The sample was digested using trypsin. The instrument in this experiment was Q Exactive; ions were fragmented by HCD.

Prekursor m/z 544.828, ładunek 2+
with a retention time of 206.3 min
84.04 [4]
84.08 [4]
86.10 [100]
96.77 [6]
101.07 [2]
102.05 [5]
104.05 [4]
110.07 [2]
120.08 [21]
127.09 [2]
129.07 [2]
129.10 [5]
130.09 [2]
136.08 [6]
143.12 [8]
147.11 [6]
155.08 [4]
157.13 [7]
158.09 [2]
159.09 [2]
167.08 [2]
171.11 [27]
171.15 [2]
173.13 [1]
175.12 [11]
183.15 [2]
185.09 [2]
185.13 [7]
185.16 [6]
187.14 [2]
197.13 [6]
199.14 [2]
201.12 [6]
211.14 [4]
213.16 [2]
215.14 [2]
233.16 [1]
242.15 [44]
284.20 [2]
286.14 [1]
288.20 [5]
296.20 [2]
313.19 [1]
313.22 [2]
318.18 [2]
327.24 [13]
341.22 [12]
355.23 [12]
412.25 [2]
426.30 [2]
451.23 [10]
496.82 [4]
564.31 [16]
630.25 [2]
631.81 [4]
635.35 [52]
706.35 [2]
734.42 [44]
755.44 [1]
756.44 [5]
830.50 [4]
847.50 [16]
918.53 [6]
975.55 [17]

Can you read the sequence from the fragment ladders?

The precursor ion at m/z 544.828 carries charge 2+, so its neutral mass is 1087.641 Da.

From a start of water plus a proton (19.018), the y ions read from the C-terminal end:
y1 175.12: +156.10 = R
y3 451.23: +276.11 = a gap that fits E + F (order open)
y4 564.31: +113.08 = L/I
y5 635.35: +71.04 = A
y6 734.42: +99.07 = V
y7 847.50: +113.08 = L/I
y8 918.53: +71.03 = A
y9 975.55: +57.02 = G
Subtract the last y ion from the whole peptide (MH+): 113.10 = L/I

b fragments, read from the N-terminus, starting with one proton (1.007):
b2 171.11: +170.10 = a gap that fits A + V, or G + L/I (order open)
b3 242.15: +71.04 = A
b4 355.23: +113.08 = L/I

The steps fix LGALVAL[gap 276.11]R, where a mass stands for residues that they leave open. L stands for leucine or isoleucine, which have the same mass.

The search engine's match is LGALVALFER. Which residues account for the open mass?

276.11: FE, 276.111 by calculation
The peptide's calculated mass is 1087.639 Da.

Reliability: 90%
Peak assignments:
immonium L/I: 86.10
y5+: 635.35
b3+: 242.15
y6+: 734.42
b2+: 171.11
immonium F: 120.08
y9+: 975.55
y7+: 847.50
y4+: 564.31
a4+: 327.24
internal-GALV: 341.22
b4+: 355.23
y1+: 175.12
y3+: 451.23
a2+: 143.12
internal-AL: 185.13
internal-AL-CO: 157.13
y8+: 918.53
internal-LV-CO: 185.16
immonium E: 102.05
immonium E-H2O: 84.04
internal-ALV: 284.20
internal-GA-CO: 101.07
y1-NH3+: 158.09
y5++: 318.18
internal-LV: 213.16
internal-GA: 129.07